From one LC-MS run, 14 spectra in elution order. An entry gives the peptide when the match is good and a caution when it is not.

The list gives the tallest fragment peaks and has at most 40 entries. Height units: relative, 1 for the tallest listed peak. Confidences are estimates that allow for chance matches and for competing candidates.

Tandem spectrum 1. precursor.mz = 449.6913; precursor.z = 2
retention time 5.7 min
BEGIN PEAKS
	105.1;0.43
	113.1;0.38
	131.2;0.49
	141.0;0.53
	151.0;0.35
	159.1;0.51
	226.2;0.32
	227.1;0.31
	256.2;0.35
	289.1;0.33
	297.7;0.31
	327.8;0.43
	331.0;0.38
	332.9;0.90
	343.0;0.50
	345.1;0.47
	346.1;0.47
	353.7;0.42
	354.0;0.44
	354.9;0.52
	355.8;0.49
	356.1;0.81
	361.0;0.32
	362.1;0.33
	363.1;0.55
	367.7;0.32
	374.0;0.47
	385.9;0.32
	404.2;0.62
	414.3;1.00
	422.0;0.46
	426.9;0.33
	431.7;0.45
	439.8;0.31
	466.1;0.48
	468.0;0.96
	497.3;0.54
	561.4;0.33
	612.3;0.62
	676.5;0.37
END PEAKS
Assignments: no ion series assigned
Suggested sequence: none found

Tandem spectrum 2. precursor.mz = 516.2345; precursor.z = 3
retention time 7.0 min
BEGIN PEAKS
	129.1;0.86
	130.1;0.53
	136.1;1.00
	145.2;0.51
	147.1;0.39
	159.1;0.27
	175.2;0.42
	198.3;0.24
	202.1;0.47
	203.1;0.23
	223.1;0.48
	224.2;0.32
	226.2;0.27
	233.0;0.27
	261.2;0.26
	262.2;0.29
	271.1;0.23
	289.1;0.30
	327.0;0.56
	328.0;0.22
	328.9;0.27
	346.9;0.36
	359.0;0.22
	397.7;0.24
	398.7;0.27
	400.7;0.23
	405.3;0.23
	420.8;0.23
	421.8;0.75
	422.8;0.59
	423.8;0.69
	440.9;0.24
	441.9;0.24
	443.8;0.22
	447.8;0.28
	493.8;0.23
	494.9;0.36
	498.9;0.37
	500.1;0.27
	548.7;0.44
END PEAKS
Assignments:
- y1 +R, 175.2
- y8^2, 498.9
- b2 +NS, 202.1
- b6^2, 327.0
- a3, 289.1
Suggested sequence: NSDFSTRNSTDFR
ID confidence: long shot
Other contenders: none

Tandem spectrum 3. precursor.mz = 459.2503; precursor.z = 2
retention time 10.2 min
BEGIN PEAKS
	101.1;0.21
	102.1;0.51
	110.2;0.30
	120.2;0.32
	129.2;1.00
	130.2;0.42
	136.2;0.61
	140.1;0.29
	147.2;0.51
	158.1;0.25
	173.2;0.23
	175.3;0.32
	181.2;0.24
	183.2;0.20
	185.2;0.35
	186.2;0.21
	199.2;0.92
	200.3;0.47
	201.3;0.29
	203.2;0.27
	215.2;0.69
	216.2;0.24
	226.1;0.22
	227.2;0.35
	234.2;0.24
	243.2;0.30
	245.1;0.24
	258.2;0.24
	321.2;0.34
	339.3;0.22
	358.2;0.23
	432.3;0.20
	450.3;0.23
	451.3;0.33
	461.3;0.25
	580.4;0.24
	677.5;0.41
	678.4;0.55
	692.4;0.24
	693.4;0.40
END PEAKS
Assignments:
- y1 +K, 147.2
- y2 +S, 234.2
- y4 +PT, 432.3
- b2 +TL, 215.2
- y1-H2O, 129.2
- prec-H2O^2, 450.3
Suggested sequence: TLSPSPTSK
ID confidence: toss-up
Other contenders: KEIDPTSK (long shot)
More than one peptide fits the precursor and some of the fragments.

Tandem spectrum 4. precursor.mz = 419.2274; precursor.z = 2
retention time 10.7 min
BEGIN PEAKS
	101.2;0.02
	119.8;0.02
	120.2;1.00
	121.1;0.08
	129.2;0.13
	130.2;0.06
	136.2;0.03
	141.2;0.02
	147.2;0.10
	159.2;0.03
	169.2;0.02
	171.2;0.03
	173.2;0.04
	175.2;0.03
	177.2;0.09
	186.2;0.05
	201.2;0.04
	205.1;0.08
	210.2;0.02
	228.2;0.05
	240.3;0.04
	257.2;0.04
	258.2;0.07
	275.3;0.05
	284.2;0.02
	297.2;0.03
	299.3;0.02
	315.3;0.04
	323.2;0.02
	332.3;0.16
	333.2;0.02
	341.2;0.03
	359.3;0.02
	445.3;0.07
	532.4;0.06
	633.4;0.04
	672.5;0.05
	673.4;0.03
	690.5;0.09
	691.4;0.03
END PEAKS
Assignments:
- y1 +K, 147.2
- y2 +Q, 275.3
- y3 +G, 332.3
- y4 +L, 445.3
- y5 +S, 532.4
- y6 +T, 633.4
- y7 +G, 690.5
- b2 +FG, 205.1
- b7, 691.4
- y1-H2O, 129.2
- y2-H2O, 257.2
- y3-NH3, 315.3
- y7-H2O, 672.5
- a2, 177.2
Suggested sequence: FGTSLGQK
ID confidence: near certain
Other contenders: none
Error: +1.2 ppm
Stretches of unproven order: none

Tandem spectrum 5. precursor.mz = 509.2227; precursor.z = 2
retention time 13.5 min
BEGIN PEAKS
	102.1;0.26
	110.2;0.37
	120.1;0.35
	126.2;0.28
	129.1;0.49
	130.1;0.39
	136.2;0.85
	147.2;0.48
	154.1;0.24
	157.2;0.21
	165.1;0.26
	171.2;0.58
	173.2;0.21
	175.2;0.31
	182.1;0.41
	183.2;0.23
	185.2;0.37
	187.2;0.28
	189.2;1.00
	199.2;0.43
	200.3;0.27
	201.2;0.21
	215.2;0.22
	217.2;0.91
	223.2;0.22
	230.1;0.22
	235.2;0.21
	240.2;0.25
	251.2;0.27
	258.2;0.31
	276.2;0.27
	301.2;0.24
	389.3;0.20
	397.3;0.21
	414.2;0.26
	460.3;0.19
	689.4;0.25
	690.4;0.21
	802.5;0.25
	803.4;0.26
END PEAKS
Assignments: no ion series assigned
Suggested sequence: none found

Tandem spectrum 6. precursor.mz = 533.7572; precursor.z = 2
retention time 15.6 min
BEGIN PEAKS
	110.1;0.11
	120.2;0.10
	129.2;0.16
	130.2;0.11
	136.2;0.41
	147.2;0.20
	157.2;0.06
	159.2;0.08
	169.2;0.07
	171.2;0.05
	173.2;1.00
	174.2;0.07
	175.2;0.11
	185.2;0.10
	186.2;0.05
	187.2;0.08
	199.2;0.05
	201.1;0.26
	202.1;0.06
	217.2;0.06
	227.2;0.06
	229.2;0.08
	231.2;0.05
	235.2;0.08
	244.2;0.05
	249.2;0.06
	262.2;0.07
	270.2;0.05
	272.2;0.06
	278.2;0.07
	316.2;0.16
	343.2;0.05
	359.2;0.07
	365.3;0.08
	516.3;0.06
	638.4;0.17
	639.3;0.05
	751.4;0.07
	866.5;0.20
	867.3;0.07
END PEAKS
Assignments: no ion series assigned
Suggested sequence: no confident match

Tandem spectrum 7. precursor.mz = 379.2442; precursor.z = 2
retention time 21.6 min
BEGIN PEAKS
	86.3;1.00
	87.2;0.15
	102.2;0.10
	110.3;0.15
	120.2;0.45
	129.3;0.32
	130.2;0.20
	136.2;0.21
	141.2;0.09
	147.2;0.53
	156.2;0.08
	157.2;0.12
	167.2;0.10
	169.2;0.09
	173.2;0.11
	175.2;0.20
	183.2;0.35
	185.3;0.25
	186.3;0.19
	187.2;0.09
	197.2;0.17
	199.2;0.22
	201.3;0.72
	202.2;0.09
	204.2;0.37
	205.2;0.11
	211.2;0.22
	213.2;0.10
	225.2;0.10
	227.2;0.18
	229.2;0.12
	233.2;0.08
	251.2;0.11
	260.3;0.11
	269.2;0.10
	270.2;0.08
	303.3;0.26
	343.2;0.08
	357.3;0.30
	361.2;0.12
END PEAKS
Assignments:
- y3 +PIK, 357.3
- b2 +SS, 175.2
- y1-H2O, 129.3
- y1 or a2, 147.2
- y2 or a3, 260.3
- L/I immonium, 86.3
Suggested sequence: SSILPIK
ID confidence: toss-up
Other contenders: none

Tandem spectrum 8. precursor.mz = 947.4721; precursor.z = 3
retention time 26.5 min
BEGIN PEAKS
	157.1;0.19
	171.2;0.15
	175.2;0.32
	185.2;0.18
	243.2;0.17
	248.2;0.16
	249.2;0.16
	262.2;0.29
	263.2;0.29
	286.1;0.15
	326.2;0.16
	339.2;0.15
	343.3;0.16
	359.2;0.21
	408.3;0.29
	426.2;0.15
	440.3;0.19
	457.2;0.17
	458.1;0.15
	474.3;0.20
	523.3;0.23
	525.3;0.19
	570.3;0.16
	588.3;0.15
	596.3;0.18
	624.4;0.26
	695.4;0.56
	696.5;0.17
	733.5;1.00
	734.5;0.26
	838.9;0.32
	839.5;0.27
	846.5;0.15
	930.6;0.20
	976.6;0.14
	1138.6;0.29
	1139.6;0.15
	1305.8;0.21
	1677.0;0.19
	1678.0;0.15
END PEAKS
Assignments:
- y1 +R, 175.2
- y11, 1138.6
- y17, 1677.0
- y17^2, 838.9
- b5, 525.3
- b6 +V, 624.4
- b7 +A, 695.4
- b10 +PLA, 976.6
- y1-H2O, 157.1
- a6, 596.3
- b7 M+1, 696.5
- y11 M+1, 1139.6
- y17 M+1, 1678.0
Suggested sequence: VHSSNVAPLASTPPGSSLGSGSGSQQFQR
ID confidence: very likely
Other contenders: none
Error: +3.4 ppm
Stretches of unproven order: V1-N5, P8-A10, S11-T12, P13-L18, G19-Q28

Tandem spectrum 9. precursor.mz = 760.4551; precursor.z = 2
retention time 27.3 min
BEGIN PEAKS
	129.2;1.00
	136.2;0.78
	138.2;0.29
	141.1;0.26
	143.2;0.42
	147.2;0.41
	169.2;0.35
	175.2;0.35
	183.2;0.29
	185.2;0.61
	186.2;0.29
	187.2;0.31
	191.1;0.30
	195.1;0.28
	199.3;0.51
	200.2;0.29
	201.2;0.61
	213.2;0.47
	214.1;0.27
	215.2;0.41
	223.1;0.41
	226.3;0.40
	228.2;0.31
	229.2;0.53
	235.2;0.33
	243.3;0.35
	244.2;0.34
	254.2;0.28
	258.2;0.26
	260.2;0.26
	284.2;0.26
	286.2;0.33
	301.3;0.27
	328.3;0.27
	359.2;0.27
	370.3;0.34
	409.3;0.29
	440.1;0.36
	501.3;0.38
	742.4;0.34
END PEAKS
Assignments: no ion series assigned
Suggested sequence: not identified

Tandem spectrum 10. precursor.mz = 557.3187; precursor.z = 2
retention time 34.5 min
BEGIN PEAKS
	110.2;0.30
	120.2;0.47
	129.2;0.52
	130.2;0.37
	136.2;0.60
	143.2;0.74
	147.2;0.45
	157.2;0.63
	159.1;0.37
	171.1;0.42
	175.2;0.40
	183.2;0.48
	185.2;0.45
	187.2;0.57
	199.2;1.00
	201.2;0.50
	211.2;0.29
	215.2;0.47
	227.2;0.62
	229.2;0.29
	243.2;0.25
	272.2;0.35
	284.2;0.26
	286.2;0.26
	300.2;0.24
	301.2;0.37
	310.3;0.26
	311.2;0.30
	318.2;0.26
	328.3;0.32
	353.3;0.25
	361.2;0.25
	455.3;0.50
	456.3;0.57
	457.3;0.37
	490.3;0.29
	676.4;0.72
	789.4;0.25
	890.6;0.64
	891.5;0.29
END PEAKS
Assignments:
- y1 +K, 147.2
- y3 +PG, 301.2
- y5 +PG, 455.3
- b2 +AV, 171.1
- b3 +D, 286.2
- y1-H2O, 129.2
- y3-NH3, 284.2
- a2, 143.2
- F immonium, 120.2
Suggested sequence: AVDFIIPGPGK
ID confidence: very likely
Other contenders: none
Error: -0.1 ppm
Stretches of unproven order: A1-V2, F4-I6, P7-G8, P9-G10

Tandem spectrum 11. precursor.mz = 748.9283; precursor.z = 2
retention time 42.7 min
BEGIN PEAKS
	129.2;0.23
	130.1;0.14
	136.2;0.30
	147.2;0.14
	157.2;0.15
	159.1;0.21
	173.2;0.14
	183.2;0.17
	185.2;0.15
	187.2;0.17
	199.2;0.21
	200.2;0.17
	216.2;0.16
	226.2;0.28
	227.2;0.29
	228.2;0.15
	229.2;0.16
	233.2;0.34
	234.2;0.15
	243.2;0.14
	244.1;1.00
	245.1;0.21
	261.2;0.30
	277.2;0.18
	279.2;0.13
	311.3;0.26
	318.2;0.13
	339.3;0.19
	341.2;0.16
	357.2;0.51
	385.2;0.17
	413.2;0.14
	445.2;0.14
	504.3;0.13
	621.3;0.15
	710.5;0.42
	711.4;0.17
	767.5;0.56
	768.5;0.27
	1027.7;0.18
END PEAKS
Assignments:
- y1 +K, 147.2
- y4 +NAI, 445.2
- y7 +PPA, 710.5
- y8 +G, 767.5
- y10 +FI, 1027.7
- b2 +EN, 244.1
- b3 +I, 357.2
- y1-H2O, 129.2
- y2-NH3, 243.2
- b2-H2O, 226.2
- b2-NH3, 227.2
- b3-H2O, 339.3
- a2, 216.2
- y7 M+1, 711.4
- y8 M+1, 768.5
Suggested sequence: ENIIFIGPPANAIK
ID confidence: very likely
Other contenders: none
Error: +1.5 ppm
Stretches of unproven order: E1-N2, F5-I6, P8-A10, N11-I13

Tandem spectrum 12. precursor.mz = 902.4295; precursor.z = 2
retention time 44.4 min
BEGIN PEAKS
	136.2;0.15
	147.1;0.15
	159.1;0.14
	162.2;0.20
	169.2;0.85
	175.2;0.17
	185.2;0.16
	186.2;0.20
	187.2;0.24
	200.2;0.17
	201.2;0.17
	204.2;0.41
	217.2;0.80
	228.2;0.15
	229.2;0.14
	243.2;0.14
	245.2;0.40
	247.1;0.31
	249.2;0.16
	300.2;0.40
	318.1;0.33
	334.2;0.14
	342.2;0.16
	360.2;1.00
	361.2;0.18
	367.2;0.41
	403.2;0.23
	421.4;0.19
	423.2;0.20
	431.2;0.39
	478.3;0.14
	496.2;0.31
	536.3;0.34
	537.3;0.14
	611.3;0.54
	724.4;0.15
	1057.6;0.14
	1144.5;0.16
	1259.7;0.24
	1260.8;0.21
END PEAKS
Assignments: no ion series assigned
Suggested sequence: none found

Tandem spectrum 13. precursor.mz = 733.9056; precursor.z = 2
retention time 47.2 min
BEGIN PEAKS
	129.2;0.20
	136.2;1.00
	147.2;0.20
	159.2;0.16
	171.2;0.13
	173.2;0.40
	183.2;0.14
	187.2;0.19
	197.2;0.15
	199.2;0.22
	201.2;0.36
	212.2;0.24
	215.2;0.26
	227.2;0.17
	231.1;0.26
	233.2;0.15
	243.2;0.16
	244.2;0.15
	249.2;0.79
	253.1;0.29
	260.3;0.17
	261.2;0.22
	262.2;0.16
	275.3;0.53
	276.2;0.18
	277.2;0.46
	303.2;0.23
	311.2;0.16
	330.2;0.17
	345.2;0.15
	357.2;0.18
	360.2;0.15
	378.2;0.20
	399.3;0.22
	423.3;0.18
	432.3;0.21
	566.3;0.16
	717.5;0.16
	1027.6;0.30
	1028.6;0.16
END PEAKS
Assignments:
- y1 +K, 147.2
- y2 +I, 260.3
- y6, 717.5
- y9 +PNV, 1027.6
- b2 +IY, 277.2
- y1-H2O, 129.2
- y2-NH3, 243.2
- a2, 249.2
- Y immonium, 136.2
- W immonium, 159.2
- y9 M+1, 1028.6
Suggested sequence: IYYPNVGTWIIK
ID confidence: very likely
Other contenders: none
Error: -0.2 ppm
Stretches of unproven order: I1-Y2, P4-V6, G7-I10

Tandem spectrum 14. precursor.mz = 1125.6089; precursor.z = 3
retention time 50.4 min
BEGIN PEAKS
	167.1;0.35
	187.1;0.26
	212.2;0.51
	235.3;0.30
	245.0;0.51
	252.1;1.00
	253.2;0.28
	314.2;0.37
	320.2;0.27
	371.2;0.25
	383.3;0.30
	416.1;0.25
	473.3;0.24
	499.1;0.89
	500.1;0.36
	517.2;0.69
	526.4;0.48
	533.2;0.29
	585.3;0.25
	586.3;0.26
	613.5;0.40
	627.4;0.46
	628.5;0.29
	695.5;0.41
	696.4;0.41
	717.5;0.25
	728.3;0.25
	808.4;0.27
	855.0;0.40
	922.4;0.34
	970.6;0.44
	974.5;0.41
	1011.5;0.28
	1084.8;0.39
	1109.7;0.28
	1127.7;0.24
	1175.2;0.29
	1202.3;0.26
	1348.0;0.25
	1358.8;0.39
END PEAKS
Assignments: no ion series assigned
Suggested sequence: no reliable match

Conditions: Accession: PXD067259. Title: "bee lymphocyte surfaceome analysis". Sample organism: Apis mellifera. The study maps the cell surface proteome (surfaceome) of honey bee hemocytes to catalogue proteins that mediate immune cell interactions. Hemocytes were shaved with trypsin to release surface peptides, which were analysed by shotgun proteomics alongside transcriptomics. Sample conditions: material: hemocytes; extract: cell-surface tryptic shaving peptides. Proteolysis was carried out with trypsin. Mass spectrometer: Orbitrap Exploris 240. Fragmentation method: HCD. The fragment scans are low resolution (about ±0.5 m/z).